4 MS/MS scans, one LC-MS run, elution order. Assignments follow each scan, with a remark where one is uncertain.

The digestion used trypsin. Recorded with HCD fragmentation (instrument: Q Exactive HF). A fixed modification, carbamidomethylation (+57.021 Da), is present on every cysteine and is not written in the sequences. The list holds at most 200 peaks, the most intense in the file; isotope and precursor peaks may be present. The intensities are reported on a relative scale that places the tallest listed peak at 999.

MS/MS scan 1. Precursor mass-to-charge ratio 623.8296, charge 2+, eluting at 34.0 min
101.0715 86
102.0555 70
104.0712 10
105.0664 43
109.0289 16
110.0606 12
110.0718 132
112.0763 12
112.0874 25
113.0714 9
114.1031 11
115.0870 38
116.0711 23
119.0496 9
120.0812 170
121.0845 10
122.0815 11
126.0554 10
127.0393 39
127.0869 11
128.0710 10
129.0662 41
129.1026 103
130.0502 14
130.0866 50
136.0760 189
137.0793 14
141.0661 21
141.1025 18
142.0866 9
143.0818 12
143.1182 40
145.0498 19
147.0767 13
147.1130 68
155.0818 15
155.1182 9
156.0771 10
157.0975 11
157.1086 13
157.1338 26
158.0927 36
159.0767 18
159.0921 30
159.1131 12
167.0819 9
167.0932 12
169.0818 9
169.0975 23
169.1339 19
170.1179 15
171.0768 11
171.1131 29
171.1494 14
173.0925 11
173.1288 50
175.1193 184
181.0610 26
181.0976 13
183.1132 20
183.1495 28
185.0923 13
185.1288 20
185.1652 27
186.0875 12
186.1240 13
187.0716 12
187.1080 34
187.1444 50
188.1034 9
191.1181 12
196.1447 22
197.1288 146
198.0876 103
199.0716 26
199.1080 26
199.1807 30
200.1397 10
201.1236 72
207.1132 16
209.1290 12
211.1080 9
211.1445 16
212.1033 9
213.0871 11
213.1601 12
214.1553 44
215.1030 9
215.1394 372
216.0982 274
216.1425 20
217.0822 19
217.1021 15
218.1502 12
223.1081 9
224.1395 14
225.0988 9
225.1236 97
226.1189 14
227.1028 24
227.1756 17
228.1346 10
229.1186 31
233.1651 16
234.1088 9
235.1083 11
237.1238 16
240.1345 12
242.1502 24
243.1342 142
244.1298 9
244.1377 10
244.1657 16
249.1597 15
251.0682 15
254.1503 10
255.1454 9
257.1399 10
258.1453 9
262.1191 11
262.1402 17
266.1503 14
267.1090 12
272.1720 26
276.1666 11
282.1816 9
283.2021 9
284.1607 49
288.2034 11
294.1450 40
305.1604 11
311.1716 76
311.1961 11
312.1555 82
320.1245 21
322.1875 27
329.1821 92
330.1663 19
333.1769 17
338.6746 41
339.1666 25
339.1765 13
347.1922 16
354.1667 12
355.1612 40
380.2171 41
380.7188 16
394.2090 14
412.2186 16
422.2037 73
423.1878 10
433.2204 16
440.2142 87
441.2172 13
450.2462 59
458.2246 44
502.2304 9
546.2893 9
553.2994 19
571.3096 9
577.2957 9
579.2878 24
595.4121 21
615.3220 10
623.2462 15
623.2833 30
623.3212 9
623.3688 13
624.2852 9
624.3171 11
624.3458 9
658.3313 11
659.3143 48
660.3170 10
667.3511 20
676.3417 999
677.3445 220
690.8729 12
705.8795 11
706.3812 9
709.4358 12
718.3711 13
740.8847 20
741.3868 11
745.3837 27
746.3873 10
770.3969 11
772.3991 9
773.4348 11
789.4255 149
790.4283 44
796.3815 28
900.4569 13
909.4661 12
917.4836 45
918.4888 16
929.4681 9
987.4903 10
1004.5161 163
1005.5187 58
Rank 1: Q[Deamidated]LSQIPEQFR - high, 98%
Fragment annotation: {"101.0715": "imm(Q)", "102.0555": "a1", "112.0874": "imm(R-NH3)", "120.0812": "imm(F)", "121.0845": "imm(F)+i", "157.1086": "y1-H2O", "158.0927": "y1-NH3", "173.1288": "int LS-CO", "175.1193": "y1", "183.1132": "int LS-H2O", "183.1495": "int IP-CO", "188.1034": "int SQ-CO", "198.0876": "int SQ-H2O", "199.1080": "int PE-CO", "201.1236": "int LS", "211.1445": "int IP", "214.1553": "int QI-CO", "215.1394": "a2", "216.0982": "int SQ", "216.1425": "a2+i", "217.1021": "int SQ+i", "225.1236": "b2-H2O", "227.1028": "int PE", "242.1502": "int QI", "243.1342": "b2", "244.1377": "b2+i", "305.1604": "y2-NH3", "311.1716": "int LSQ-H2O", "312.1555": "b3-H2O", "322.1875": "y2", "329.1821": "int LSQ", "330.1663": "b3", "338.6746": "y5^2", "339.1765": "y5^2+i", "355.1612": "int PEQ", "433.2204": "y3-NH3", "440.2142": "b4-H2O", "441.2172": "b4-H2O+i", "450.2462": "y3", "458.2246": "b4", "502.2304": "int PEQF", "553.2994": "b5-H2O", "571.3096": "b5", "579.2878": "y4", "658.3313": "y5-H2O", "659.3143": "y5-NH3", "660.3170": "y5-NH3+i", "676.3417": "y5", "677.3445": "y5+i", "772.3991": "y6-NH3", "789.4255": "y6", "790.4283": "y6+i", "900.4569": "y7-NH3", "917.4836": "y7", "918.4888": "y7+i", "987.4903": "y8-NH3", "1004.5161": "y8", "1005.5187": "y8+i"}

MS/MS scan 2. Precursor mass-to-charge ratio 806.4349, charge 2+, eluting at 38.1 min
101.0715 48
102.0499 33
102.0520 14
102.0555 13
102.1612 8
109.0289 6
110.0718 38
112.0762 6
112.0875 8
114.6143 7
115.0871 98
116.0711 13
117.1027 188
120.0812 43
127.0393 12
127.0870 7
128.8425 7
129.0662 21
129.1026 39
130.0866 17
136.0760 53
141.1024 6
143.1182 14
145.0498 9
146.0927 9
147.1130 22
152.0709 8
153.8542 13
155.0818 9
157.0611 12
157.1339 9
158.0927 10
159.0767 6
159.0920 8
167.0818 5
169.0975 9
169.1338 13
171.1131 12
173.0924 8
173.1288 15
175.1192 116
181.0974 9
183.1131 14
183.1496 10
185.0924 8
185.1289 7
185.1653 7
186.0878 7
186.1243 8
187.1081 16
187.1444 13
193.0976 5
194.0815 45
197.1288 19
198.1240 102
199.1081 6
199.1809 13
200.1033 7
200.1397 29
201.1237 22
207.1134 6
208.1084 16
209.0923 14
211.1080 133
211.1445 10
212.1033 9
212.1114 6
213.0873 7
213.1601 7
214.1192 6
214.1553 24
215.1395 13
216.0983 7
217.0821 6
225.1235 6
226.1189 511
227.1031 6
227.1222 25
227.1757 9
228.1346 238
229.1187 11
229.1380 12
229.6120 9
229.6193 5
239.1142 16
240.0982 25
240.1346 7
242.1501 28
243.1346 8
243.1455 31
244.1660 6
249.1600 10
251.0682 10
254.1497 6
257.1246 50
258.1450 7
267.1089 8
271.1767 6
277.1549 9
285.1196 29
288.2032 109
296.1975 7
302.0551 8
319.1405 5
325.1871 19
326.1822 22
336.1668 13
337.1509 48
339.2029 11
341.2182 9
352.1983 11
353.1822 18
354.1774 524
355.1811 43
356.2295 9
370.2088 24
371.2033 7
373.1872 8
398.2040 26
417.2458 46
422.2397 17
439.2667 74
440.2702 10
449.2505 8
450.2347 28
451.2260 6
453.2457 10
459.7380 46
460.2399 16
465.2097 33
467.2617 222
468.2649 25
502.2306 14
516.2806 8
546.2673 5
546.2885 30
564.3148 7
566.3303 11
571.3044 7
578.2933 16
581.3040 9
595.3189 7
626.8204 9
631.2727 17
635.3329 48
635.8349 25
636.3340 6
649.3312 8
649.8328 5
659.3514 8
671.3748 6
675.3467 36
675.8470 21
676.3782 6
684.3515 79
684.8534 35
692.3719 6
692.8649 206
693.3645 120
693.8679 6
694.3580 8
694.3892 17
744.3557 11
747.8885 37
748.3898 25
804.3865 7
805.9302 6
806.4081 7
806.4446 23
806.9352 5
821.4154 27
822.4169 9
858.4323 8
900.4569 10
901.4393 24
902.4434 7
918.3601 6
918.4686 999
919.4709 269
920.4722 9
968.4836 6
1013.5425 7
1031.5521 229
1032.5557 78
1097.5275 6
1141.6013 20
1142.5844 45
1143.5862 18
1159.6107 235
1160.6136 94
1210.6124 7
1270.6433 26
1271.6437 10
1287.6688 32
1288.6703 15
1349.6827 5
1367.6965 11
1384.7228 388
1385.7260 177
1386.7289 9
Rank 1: VQPQQLPQFEEIR - high, 99%
Fragment annotation: {"101.0715": "imm(Q)", "102.0555": "imm(E)", "112.0875": "imm(R-NH3)", "120.0812": "imm(F)", "158.0927": "y1-NH3", "175.1192": "y1", "183.1496": "int LP-CO", "198.1240": "int QP-CO", "200.1397": "a2", "211.1080": "b2-NH3", "211.1445": "int LP", "212.1114": "b2-NH3+i", "214.1553": "int QL-CO", "215.1395": "int EI-CO", "225.1235": "int EI-H2O", "226.1189": "int QP", "227.1222": "int QP+i", "228.1346": "b2", "229.1380": "b2+i", "242.1501": "int QL", "243.1346": "int EI", "257.1246": "int QQ", "271.1767": "y2-NH3", "288.2032": "y2", "325.1871": "b3", "339.2029": "int QLP", "354.1774": "int QPQ", "355.1811": "int QPQ+i", "370.2088": "int QQL", "373.1872": "int PQF", "417.2458": "y3", "451.2260": "y7-NH3^2", "453.2457": "b4", "459.7380": "y7^2", "460.2399": "y7^2+i", "467.2617": "int PQQL", "468.2649": "int PQQL+i", "502.2306": "int PQFE", "516.2806": "y8^2", "546.2885": "y4", "564.3148": "int PQQLP", "571.3044": "y9-H2O^2", "581.3040": "b5", "631.2727": "int PQFEE", "635.3329": "y10-H2O^2", "635.8349": "y10-H2O^2+i", "636.3340": "y10-H2O^2+2i", "675.3467": "y5-H2O", "676.3782": "b6-H2O", "684.3515": "y11-NH3^2", "684.8534": "y11-NH3^2+i", "692.3719": "int PQQLPQ", "692.8649": "y11^2", "693.3645": "y11^2+i", "693.8679": "y11^2+2i", "694.3892": "b6", "744.3557": "int PQFEEI", "747.8885": "y12-H2O^2", "748.3898": "y12-H2O^2+i", "804.3865": "y6-NH3", "821.4154": "y6", "822.4169": "y6+i", "900.4569": "y7-H2O", "901.4393": "y7-NH3", "902.4434": "y7-NH3+i", "918.4686": "y7", "919.4709": "y7+i", "920.4722": "y7+2i", "1013.5425": "y8-H2O", "1031.5521": "y8", "1032.5557": "y8+i", "1141.6013": "y9-H2O", "1142.5844": "y9-NH3", "1143.5862": "y9-NH3+i", "1159.6107": "y9", "1160.6136": "y9+i", "1270.6433": "y10-NH3", "1271.6437": "y10-NH3+i", "1287.6688": "y10", "1288.6703": "y10+i", "1367.6965": "y11-NH3", "1384.7228": "y11", "1385.7260": "y11+i", "1386.7289": "y11+2i"}

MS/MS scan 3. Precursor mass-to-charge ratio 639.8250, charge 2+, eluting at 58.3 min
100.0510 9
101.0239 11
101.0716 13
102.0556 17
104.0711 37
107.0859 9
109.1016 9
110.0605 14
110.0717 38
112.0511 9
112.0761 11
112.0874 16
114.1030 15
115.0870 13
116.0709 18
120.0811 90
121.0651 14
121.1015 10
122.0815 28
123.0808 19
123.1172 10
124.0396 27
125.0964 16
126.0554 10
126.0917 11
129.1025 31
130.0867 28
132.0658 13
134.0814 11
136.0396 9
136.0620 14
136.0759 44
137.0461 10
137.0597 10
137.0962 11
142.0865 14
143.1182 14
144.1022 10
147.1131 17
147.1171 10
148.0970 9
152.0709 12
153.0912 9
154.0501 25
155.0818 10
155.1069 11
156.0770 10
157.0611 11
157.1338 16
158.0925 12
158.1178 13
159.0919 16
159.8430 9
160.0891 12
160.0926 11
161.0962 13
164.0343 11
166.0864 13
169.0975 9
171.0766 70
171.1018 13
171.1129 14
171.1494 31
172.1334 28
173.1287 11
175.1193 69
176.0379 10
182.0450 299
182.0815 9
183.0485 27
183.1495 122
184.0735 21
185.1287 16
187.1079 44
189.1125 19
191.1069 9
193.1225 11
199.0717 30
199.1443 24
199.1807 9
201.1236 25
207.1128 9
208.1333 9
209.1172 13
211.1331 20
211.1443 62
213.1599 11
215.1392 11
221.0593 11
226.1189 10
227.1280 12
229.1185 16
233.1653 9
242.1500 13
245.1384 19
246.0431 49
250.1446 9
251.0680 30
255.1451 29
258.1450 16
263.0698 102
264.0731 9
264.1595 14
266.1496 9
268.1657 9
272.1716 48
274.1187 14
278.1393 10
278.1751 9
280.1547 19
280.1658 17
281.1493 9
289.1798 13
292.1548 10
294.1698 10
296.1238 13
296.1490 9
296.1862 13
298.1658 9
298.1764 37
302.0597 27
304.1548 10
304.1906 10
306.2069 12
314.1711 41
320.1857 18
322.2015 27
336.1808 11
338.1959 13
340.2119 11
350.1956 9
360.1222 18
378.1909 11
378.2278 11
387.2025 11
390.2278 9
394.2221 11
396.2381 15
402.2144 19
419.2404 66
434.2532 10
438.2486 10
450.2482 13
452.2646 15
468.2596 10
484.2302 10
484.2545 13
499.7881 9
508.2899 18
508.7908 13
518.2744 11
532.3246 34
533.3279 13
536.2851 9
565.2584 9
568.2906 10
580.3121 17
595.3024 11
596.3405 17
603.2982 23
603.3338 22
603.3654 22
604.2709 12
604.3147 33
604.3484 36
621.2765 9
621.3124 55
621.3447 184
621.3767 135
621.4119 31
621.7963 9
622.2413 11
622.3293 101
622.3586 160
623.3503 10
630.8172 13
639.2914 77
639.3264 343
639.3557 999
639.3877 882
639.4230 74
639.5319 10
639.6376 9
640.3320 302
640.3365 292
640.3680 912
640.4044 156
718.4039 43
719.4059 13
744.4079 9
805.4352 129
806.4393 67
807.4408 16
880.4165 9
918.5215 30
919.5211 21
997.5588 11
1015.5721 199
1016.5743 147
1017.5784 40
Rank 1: DM[Oxidation]PLSWIFPR selected as M+1 - high, 99%
Fragment annotation: {"112.0874": "imm(R-NH3)", "120.0811": "imm(F)", "158.0925": "y1-NH3", "159.0919": "imm(W)", "175.1193": "y1", "199.0717": "b2-CH4SO", "255.1451": "y2-NH3", "263.0698": "b2", "264.0731": "b2+i", "272.1716": "y2", "280.1658": "int PLS-H2O", "296.1238": "b3-CH4SO", "298.1764": "int PLS", "360.1222": "b3", "387.2025": "int LSW", "402.2144": "y3-NH3", "419.2404": "y3", "484.2545": "int PLSW", "508.2899": "y8^2", "508.7908": "y8^2+i", "532.3246": "y4", "533.3279": "y4+i", "718.4039": "y5", "719.4059": "y5+i", "744.4079": "int PLSWIF", "805.4352": "y6", "806.4393": "y6+i", "807.4408": "y6+2i", "918.5215": "y7", "919.5211": "y7+i", "997.5588": "y8-H2O", "1015.5721": "y8", "1016.5743": "y8+i", "1017.5784": "y8+2i"}

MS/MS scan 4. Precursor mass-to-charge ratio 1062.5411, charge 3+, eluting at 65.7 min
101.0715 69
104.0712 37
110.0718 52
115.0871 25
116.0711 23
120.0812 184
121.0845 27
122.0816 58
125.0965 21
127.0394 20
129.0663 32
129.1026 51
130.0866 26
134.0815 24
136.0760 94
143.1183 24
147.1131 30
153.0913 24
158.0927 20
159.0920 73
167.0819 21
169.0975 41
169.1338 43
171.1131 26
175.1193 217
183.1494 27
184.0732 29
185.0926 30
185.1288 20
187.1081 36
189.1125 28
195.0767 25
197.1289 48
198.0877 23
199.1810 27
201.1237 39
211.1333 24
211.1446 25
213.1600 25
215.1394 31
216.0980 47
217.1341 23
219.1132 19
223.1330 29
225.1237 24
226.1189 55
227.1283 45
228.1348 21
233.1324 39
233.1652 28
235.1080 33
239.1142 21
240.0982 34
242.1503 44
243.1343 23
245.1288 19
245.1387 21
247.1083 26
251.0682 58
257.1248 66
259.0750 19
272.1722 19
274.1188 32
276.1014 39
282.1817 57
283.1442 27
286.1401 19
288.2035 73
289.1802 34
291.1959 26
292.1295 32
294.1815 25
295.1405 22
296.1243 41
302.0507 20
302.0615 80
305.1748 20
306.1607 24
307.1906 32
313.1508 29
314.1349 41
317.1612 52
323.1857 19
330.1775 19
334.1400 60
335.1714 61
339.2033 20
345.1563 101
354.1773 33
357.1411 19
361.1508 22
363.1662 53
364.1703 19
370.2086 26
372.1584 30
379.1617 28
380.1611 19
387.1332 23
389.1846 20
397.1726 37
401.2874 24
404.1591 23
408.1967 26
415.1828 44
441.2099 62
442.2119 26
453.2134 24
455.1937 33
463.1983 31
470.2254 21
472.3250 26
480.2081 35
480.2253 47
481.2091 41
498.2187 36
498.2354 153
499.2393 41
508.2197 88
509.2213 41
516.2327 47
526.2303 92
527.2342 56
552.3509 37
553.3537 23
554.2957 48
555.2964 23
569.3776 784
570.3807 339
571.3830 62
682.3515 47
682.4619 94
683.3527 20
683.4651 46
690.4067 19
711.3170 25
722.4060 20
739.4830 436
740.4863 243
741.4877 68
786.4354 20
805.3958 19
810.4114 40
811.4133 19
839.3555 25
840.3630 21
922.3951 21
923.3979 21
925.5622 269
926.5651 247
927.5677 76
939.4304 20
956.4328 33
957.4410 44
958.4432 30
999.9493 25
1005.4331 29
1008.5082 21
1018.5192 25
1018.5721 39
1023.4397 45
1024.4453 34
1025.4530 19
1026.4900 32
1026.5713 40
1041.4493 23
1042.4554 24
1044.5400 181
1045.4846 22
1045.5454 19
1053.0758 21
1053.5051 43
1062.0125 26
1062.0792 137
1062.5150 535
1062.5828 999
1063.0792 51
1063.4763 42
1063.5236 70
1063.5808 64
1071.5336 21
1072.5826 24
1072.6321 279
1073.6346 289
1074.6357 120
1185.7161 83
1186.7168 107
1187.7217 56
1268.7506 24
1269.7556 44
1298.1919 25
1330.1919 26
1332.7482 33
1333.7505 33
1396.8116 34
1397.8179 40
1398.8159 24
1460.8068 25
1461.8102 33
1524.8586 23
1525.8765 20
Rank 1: AGSFYPSETTPSQQLQQ[Deamidated]M[Oxidation]IFWGIPALLR selected as M+2 - low, 50% or AGSFYPSETTPSQQ[Deamidated]LQQM[Oxidation]IFWGIPALLR selected as M+2 - very low, 15% or AGSFYPSETTPSQQLQ[Deamidated]QM[Oxidation]IFWGIPALLR selected as M+2 - very low, 10% or AGSFYPSETTPSQ[Deamidated]QLQQM[Oxidation]IFWGIPALLR selected as M+2 - very low, 10%
Fragment annotation under the best match: {"101.0715": "a2", "120.0812": "imm(F)", "121.0845": "imm(F)+i", "129.0663": "b2", "136.0760": "imm(Y)", "143.1183": "int GI-CO", "158.0927": "y1-NH3", "159.0920": "imm(W)", "167.0819": "int PS-H2O", "169.0975": "int PA", "171.1131": "int GI", "175.1193": "y1", "183.1494": "int IP-CO", "185.0926": "int PS", "185.1288": "int AL", "198.0877": "b3-H2O", "211.1446": "int IP", "216.0980": "b3", "235.1080": "int SF", "242.1503": "int QL", "257.1248": "int QQ", "274.1188": "int GSF-H2O", "282.1817": "int IPA", "286.1401": "int TPS", "288.2035": "y2", "292.1295": "int GSF", "295.1405": "int PSQ-H2O", "296.1243": "int PSE-H2O", "313.1508": "int PSQ", "314.1349": "int PSE", "335.1714": "a4", "339.2033": "int GIPA", "345.1563": "b4-H2O", "363.1662": "b4", "364.1703": "b4+i", "370.2086": "int QQL", "401.2874": "y3", "408.1967": "int M[Oxidation]IF", "415.1828": "int PSET", "441.2099": "int PSQQ", "442.2119": "int PSQQ+i", "455.1937": "int GSFY", "472.3250": "y4", "498.2354": "a5", "499.2393": "a5+i", "508.2197": "b5-H2O", "509.2213": "b5-H2O+i", "516.2327": "int PSETT", "526.2303": "b5", "527.2342": "b5+i", "552.3509": "y5-NH3", "553.3537": "y5-NH3+i", "554.2957": "int PSQQL", "555.2964": "int PSQQL+i", "569.3776": "y5", "570.3807": "y5+i", "571.3830": "y5+2i", "682.3515": "int PSQQLQ", "682.4619": "y6", "683.3527": "int PSQQLQ+i", "683.4651": "y6+i", "739.4830": "y7", "740.4863": "y7+i", "741.4877": "y7+2i", "839.3555": "b8", "840.3630": "b8+i", "922.3951": "b9-H2O", "923.3979": "b9-H2O+i", "925.5622": "y8", "926.5651": "y8+i", "927.5677": "y8+2i", "1023.4397": "b10-H2O", "1024.4453": "b10-H2O+i", "1025.4530": "b10-H2O+2i", "1041.4493": "b10", "1042.4554": "b10+i", "1072.6321": "y9", "1073.6346": "y9+i", "1074.6357": "y9+2i", "1185.7161": "y10", "1186.7168": "y10+i", "1187.7217": "y10+2i", "1268.7506": "y11-CH4SO", "1269.7556": "y11-CH4SO+i", "1332.7482": "y11", "1333.7505": "y11+i"}